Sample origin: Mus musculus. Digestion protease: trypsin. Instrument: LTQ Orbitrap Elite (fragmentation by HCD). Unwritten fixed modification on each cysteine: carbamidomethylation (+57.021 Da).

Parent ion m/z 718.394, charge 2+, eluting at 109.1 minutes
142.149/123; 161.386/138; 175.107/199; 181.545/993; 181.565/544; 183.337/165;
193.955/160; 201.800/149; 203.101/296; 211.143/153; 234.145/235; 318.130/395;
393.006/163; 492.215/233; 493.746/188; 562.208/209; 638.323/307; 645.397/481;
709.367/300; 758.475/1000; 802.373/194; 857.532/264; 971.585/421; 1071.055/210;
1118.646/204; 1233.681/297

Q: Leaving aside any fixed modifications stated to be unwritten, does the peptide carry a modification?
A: No, none to report.

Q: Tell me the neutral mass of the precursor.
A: It is 1434.773 Da, since (m/z − 1.00728) × 2 gives that value.

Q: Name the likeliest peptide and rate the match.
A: TTDFNVIVQALSK - 99%

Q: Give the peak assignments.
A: 234.145 y2; 645.397 y6; 758.475 y7; 857.532 y8; 971.585 y9; 1118.646 y10; 1233.681 y11; 203.101 b2; 318.130 b3; 562.208 b5-NH3; 175.107 a2